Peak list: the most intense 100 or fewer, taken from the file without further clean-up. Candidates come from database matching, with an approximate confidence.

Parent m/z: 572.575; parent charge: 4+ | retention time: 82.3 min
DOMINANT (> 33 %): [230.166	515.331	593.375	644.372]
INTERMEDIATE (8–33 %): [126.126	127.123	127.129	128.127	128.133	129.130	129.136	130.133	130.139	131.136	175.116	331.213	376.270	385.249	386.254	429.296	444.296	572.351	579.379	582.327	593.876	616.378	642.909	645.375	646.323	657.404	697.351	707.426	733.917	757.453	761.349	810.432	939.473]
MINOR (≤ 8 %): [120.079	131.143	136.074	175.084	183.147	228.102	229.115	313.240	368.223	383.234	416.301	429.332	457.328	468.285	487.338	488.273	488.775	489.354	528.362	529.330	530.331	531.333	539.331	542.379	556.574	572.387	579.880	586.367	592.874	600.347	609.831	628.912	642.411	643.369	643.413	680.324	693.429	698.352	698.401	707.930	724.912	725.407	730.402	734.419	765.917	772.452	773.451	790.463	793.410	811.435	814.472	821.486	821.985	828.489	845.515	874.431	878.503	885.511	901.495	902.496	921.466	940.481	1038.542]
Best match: (tmt)-TLAEIAK(tmt)VELDNM(ox)PLR (99%)
Chemical formula: C95[13C]8H177N23[15N]2O30S | Theoretical neutral mass: 2286.3023 Da | Cleavages seen: 14 of 15 | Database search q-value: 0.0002
Fragment annotation: 126.13 (tag reporter); 127.12 (tag reporter); 127.13 (tag reporter); 128.13 (tag reporter); 128.13 (tag reporter); 129.13 (tag reporter); 129.14 (tag reporter); 130.13 (tag reporter); 130.14 (tag reporter); 131.14 (tag reporter); 131.14 (tag reporter); 175.12 (y(1)); 229.12 (int. VE); 230.17 (tag ion); 331.21 (b(1)); 368.22 (y(3)-NH3); 385.25 (y(3)); 386.25 (y(3) 13C); 416.30 (a(2)); 429.30 (int. AK(tmt)); 429.33 (int. K(tmt)V-CO); 444.30 (b(2)); 457.33 (int. K(tmt)V); 468.29 (y(4)-CH4SO); 487.34 (a(3)); 515.33 (b(3)); 528.36 (int. AK(tmt)V); 542.38 (int. IAK(tmt)); 556.57 (p-CH4SO++++); 582.33 (y(5)-CH4SO); 586.37 (int. K(tmt)VE); 593.38 (b(7)++); 593.88 (b(7)++ 13C); 616.38 (a(4)); 642.91 (b(8)++); 643.41 (b(8)++ 13C); 644.37 (b(4)); 645.38 (b(4) 13C); 646.32 (y(5)); 657.40 (int. AK(tmt)VE); 697.35 (y(6)-CH4SO); 698.35 (y(6)-CH4SO 13C); 698.40 (y(10)-CH4SO++); 707.43 (b(9)++); 707.93 (b(9)++ 13C); 730.40 (y(10)++); 733.92 (y(11)-CH4SO++); 734.42 (y(11)-CH4SO++ 13C); 757.45 (b(5)); 761.35 (y(6)); 765.92 (y(11)++); 810.43 (y(7)-CH4SO); 811.44 (y(7)-CH4SO 13C); 821.49 (b(11)++); 821.99 (b(11)++ 13C); 828.49 (b(6)); 874.43 (y(7)); 878.50 (b(12)++); 939.47 (y(8)-CH4SO); 940.48 (y(8)-CH4SO 13C); 1038.54 (y(9)-CH4SO)

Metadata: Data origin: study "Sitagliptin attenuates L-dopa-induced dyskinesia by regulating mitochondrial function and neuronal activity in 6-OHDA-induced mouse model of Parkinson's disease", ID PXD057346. This sample is of Mus musculus origin. Sample conditions: run type: fraction series; material: striatum; mixed conditions: vehicle + L-dopa and sitagliptin + L-dopa; fraction: fraction 07. The enzyme used for digestion was trypsin. Instrument and fragmentation method: Orbitrap Exploris 240, HCD.